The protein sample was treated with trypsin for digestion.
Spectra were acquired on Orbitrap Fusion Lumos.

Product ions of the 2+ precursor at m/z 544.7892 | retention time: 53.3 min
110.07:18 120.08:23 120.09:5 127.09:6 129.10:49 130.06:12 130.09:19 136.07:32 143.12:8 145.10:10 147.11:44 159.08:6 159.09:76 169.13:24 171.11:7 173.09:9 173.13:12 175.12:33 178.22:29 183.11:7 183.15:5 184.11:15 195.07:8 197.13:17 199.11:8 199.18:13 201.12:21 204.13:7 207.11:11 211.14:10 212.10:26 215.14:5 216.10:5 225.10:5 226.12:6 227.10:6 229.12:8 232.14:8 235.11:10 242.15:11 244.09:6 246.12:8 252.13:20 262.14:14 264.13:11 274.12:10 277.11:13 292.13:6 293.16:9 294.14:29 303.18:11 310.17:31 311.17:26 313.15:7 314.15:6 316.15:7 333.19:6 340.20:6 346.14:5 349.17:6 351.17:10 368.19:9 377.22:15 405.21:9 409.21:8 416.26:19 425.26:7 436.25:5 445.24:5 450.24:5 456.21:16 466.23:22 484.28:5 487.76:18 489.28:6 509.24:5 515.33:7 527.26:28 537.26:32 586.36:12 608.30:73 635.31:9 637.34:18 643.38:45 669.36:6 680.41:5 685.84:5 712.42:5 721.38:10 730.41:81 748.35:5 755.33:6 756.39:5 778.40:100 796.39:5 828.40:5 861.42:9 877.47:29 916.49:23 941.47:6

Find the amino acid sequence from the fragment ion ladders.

At charge 2+, a precursor m/z of 544.7892 gives a neutral mass of 1087.564 Da.

y series, reading in from the C-terminus, initial value water plus a proton (19.018):
y1 147.11: +128.09 = K
y2 262.14: +115.03 = D
y3 409.21: +147.07 = F
y4 466.23: +57.02 = G
y5 537.26: +71.03 = A
y6 608.30: +71.04 = A
y7 721.38: +113.08 = L/I
y8 778.40: +57.02 = G
y9 877.47: +99.07 = V
From the end of the y ladder to the whole peptide (MH+): 211.10 = a mass that would fit N + P

Reading from the N-terminal end, the b series starts at a proton (1.007):
b2 212.10: +211.09 = a mass that would fit N + P
b3 311.17: +99.07 = V
b4 368.19: +57.02 = G

Combined: {211.09}VGLAAGFDK. These steps give only the mass of each gap. Read L as L or I.

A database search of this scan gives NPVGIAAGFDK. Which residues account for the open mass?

NP accounts for the 211.09 gap (calc. 211.096).
The peptide's calculated mass is 1087.566 Da.

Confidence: almost certain
Peak annotations: immonium F (120.08), y1-H2O (129.10), y1-NH3 (130.09), y1 (147.11), a2 (184.11), b2-NH3 (195.07), b2 (212.10), int. GIA (242.15), y2 (262.14), b3-H2O (293.16), b3-NH3 (294.14), b3 (311.17), b4-NH3 (351.17), b4 (368.19), y3 (409.21), y4 (466.23), y10++ (487.76), y5 (537.26), y6 (608.30), y7 (721.38), y8 (778.40), y9 (877.47)